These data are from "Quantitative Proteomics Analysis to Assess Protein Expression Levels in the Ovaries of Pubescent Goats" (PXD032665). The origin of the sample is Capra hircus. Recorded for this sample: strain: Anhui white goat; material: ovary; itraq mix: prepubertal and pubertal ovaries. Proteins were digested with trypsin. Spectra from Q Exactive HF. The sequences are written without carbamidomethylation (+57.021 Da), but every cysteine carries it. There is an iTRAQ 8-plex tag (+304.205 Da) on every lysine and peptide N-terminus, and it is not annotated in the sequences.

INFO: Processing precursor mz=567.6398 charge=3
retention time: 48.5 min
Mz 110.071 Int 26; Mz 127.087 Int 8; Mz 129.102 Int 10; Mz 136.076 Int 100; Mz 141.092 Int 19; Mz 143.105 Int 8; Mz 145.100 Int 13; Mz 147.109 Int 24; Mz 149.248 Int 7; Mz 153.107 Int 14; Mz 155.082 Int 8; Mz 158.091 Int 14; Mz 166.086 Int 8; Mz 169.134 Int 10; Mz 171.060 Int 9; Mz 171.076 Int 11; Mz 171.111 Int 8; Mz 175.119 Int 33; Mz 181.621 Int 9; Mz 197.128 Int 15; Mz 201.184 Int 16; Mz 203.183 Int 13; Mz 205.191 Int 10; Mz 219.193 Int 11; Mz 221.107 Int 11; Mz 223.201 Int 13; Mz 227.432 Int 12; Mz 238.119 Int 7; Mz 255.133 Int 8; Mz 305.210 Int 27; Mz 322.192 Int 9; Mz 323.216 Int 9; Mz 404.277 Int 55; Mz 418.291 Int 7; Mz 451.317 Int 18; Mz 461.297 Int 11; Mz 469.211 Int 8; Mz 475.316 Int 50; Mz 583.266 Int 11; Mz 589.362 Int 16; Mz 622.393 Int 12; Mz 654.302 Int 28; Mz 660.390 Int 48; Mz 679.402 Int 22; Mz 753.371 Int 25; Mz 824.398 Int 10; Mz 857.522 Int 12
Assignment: VAFGPTAVACTFR (high)
PTMs: only the fixed ones; Formula: C70[13C]7H121N20[15N]O20S; Precursor mass error: -2.8 ppm; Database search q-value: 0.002; Observed mass: 1699.898 Da
Peak labels:
- b1, 404.277
- b2, 475.316
- y1, 175.119
- y5, 654.302
- intact tag, 305.210
- y6, 753.371
- b4, 679.402
- y1-NH3, 158.091
- b3, 622.393
- y4, 583.266
- y7, 824.398
- y2, 322.192